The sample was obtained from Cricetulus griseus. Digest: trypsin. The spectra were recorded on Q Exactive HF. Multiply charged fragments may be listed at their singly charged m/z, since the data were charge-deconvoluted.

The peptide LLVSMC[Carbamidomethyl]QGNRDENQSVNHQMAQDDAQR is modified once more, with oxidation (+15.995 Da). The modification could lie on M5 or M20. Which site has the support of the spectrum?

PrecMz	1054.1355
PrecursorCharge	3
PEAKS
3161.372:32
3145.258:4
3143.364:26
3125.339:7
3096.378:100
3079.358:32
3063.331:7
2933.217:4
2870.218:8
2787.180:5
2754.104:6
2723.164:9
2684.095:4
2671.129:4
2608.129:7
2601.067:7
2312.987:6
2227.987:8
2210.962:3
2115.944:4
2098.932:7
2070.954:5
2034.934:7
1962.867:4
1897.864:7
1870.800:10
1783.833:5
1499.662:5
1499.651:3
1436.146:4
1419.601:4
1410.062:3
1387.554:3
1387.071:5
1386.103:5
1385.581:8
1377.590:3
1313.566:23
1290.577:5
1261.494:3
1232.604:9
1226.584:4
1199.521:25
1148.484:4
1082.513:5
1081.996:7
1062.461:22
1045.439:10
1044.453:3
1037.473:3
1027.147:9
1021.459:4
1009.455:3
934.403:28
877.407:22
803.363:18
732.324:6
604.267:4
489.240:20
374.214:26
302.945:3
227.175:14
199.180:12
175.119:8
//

y8+ at 934.403, y10+ at 1199.521 and y11+ at 1313.566: consistent with M5, not with M20. It sits on M5: LLVSM[Oxidation]C[Carbamidomethyl]QGNRDENQSVNHQMAQDDAQR.

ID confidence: 0.99
Peak assignments: y1+ 175.119, y3+ 374.214, y4+ 489.240, y5+ 604.267, y6+ 732.324, y7+ 803.363, y8+ 934.403, y9+ 1062.461, y10+ 1199.521, y11+ 1313.566, y13+ 1499.662, y16+ 1870.800, y20+ 2312.987, y22+ 2601.067, b2+ 227.175, b18+ 2098.932, b24+ 2787.180, y9-H2O+ 1044.453, y9-NH3+ 1045.439, y20-NH3++ 1148.484, y25-CH4SO+ 2870.218, b11-CH4SO+ 1226.584, b16-CH4SO+ 1783.833, b18-CH4SO+ 2034.934, b24-NH3++ 1385.581, a2+ 199.180